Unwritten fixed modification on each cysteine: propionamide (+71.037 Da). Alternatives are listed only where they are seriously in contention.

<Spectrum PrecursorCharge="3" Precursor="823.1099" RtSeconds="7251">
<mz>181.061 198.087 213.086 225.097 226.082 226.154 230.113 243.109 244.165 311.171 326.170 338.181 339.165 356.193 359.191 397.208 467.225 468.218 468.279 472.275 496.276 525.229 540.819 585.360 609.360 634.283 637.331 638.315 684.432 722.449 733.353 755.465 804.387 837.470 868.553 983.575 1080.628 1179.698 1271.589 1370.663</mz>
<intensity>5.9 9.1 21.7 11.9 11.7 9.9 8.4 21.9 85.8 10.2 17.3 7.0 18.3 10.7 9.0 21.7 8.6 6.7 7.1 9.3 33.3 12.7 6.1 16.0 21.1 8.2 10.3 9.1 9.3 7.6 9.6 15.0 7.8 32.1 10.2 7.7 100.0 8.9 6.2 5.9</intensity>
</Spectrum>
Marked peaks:
244.165	y2
359.191	y3
472.275	y4
585.360	y5
684.432	y6
755.465	y7
868.553	y8
983.575	y9
1080.628	y10
540.819	y10^2+
1179.698	y11
243.109	b2
356.193	b3
226.154	y2-H2O
225.097	b2-H2O
226.082	b2-NH3
338.181	b3-H2O
339.165	b3-NH3
467.225	b4-H2O
525.229	b5-NH3
637.331	b6-H2O
638.315	b6-NH3
1271.589	b11-NH3
1370.663	b12-NH3
213.086	int PD
230.113	int TQ
326.170	int PDI
397.208	int PDIA
496.276	int PDIAV
609.360	int PDIAVI
Likeliest peptide: QNLEGLKEM(+15.99)TQVPDIAVIIDPK
Posterior probability: 0.99
Molecular formula: C108H183N27O36S; Calculated mass: 2466.3040 Da; Mass error: +1.6 ppm; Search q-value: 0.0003; Protein match: Small ribosomal subunit protein uS2c (rps2, A0A891ZN66); Location: 146-167; Order not shown by the fragments: Q1-N2, E4-Q11, P21-K22

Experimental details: Viral lysates: SDS lysis, SDS-PAGE and in-gel trypsin digestion, 60 min gradient. Cells: SDS lysis, bead beating and sonication, S-Trap in-solution trypsin digestion, 120 min gradient. Nano-LC-MS/MS on Q Exactive Plus or HF, positive mode, data-dependent HCD. Conditions of this sample: method: Q Exactive HF. The digestion used trypsin. Method used for fragmentation: HCD.